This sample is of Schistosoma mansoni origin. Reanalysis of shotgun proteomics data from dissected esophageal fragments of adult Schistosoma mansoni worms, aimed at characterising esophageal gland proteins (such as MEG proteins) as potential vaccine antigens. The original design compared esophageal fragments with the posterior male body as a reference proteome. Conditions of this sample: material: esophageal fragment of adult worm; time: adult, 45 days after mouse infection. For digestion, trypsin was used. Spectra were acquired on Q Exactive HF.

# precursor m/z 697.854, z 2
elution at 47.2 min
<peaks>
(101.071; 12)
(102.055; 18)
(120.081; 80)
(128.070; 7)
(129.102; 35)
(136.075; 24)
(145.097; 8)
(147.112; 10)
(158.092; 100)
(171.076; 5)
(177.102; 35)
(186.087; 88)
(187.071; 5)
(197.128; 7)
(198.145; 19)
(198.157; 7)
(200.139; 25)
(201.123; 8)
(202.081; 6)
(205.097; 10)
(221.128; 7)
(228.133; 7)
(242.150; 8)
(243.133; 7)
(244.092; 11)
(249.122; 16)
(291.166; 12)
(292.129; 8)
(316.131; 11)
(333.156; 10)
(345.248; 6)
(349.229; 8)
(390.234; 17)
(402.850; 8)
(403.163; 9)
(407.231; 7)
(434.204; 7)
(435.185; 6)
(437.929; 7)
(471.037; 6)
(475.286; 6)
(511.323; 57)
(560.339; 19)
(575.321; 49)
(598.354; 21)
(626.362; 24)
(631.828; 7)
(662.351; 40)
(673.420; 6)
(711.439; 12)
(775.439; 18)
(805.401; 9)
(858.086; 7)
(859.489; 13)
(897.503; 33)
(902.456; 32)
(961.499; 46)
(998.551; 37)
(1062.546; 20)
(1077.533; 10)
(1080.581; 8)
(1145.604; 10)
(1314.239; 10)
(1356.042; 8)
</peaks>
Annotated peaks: {"147.11": "y1", "407.23": "y3", "575.32": "y5", "662.35": "y6", "775.44": "y7", "961.50": "y9", "1062.55": "y10", "186.09": "b2", "333.16": "b3", "434.20": "b4", "129.10": "y1-H2O", "511.32": "y5-CH4SO", "598.35": "y6-CH4SO", "711.44": "y7-CH4SO", "897.50": "y9-CH4SO", "998.55": "y10-CH4SO", "631.83": "y12-H2O^2+", "158.09": "a2", "187.07": "GE internal", "201.12": "IS internal", "221.13": "FT-CO internal", "243.13": "EI internal", "249.12": "FT internal", "316.13": "PAM[Oxidation] internal", "403.16": "SPAM[Oxidation] internal", "435.19": "FTGE internal", "102.06": "imm(E)", "120.08": "imm(F)"}
Putative IDs:
#1 [Carbamidomethyl]-GAFTGEISPAM[Oxidation]IK, more likely than not
Measured neutral mass: 1393.693 Da